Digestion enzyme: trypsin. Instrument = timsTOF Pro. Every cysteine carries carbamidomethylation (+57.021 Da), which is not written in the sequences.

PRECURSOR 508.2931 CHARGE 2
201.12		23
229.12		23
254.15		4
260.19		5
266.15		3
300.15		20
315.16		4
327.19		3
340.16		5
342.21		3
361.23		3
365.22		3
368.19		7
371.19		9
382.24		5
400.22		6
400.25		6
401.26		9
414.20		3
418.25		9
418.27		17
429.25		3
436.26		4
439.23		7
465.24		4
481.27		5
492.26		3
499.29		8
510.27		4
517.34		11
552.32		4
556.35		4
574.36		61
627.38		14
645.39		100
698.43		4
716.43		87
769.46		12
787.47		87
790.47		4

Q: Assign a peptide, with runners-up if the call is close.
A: DLAAAGVGTLK
Conf.: 0.99
Lower-ranked matches: none found

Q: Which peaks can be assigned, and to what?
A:
645.39 → y(7)
787.47 → y(9)
716.43 → y(8)
574.36 → y(6)
201.12 → a(2)
229.12 → b(2)
300.15 → b(3)
418.27 → y(4)
627.38 → y(7)-18
769.46 → y(9)-18
517.34 → y(5)
371.19 → b(4)
499.29 → parent-18^2+
400.25 → y(4)-18
260.19 → y(2)
315.16 → internal GVGT
698.43 → y(8)-18
556.35 → y(6)-18